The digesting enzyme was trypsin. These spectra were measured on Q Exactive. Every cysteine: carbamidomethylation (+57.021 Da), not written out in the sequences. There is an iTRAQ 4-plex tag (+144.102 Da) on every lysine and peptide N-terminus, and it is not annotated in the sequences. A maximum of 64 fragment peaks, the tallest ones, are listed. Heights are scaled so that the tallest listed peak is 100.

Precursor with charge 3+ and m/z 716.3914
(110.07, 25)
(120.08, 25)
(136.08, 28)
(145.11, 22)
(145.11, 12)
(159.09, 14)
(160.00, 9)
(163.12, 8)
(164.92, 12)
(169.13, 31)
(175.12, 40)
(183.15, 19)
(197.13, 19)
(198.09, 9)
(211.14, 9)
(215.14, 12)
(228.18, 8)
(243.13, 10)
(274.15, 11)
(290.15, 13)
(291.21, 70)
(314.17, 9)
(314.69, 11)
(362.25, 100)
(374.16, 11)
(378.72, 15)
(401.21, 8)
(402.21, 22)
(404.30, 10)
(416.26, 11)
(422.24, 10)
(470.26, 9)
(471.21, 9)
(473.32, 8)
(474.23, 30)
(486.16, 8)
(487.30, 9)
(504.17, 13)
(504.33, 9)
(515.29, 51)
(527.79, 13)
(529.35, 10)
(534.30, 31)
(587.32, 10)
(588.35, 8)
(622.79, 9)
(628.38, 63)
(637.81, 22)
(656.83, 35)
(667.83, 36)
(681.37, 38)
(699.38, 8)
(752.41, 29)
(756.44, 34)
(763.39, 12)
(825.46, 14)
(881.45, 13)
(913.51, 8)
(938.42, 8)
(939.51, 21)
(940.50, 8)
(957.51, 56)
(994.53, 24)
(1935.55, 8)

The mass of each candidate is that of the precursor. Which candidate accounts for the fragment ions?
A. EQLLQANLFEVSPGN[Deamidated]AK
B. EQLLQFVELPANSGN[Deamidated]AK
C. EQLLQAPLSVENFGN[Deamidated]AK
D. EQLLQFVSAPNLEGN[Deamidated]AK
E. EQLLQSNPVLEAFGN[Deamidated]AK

Final answer: E, EQLLQSNPVLEAFGN[Deamidated]AK. b and y ions with a match: 8 for A, 8 for B, 9 for C, 8 for D and 13 for E.

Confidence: near certain, 98%
Annotation: 120.08 (F immonium), 145.11 (whole tag), 169.13 (internal-PV-CO), 197.13 (internal-PV), 215.14 (internal-LE-CO), 243.13 (internal-LE), 274.15 (b1), 291.21 (y1), 314.17 (internal-LEA), 362.25 (y2), 402.21 (b2), 487.30 (a3), 515.29 (b3), 534.30 (y4), 587.32 (y10-NH3++), 628.38 (b4), 681.37 (y5), 752.41 (y6), 756.44 (b5), 825.46 (b6-H2O), 881.45 (y7), 939.51 (b7-H2O), 957.51 (b7), 994.53 (y8)